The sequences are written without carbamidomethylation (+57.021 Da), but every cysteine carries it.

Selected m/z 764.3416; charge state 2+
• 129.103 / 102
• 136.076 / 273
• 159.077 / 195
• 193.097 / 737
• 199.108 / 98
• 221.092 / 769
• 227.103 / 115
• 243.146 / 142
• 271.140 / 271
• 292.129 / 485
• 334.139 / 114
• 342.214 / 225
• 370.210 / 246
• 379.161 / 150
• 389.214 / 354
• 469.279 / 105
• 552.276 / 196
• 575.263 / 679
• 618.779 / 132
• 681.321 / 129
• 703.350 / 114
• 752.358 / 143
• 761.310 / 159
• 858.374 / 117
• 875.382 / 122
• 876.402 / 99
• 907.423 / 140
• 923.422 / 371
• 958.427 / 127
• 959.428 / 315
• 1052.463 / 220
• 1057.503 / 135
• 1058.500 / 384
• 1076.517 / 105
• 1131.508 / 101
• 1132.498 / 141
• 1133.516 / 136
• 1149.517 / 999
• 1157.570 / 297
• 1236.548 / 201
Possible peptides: unassigned

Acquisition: The origin of the sample is Segatella baroniae B14. Sample details: strain: B14; material: cells; medium: M2-B. Protein cleavage by trypsin. Acquisition details: instrument Q Exactive HF, fragmentation HCD.